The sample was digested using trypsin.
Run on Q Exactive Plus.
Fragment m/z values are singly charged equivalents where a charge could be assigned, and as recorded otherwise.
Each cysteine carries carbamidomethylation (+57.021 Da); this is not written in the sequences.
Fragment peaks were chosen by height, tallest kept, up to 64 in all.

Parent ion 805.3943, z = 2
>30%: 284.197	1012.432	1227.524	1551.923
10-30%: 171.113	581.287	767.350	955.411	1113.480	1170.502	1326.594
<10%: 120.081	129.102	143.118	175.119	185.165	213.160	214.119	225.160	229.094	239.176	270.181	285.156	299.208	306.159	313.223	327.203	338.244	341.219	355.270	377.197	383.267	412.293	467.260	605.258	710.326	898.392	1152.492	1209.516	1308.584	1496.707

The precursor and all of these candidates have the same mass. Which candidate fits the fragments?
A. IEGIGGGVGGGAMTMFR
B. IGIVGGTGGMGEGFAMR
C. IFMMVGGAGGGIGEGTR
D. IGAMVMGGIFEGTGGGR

B
Matched b and y ion counts: 2 for A, 17 for B, 2 for C and 3 for D.

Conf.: 0.99
Assignments:
  175.119 y1+
  306.159 y2+
  377.197 y3+
  581.287 y5+
  710.326 y6+
  767.350 y7+
  898.392 y8+
  955.411 y9+
  1012.432 y10+
  1113.480 y11+
  1170.502 y12+
  1227.524 y13+
  1326.594 y14+
  1496.707 y16+
  171.113 b2+
  284.197 b3+
  383.267 b4+
  1152.492 y12-H2O+
  1209.516 y13-H2O+
  605.258 y13-H2O++
  1308.584 y14-H2O+
  143.118 a2+
  355.270 a4+
  185.165 int(IV-CO)
  213.160 int(IV)
  214.119 int(VGG)
  270.181 int(GIV)
  327.203 int(GIVG)
  120.081 F immonium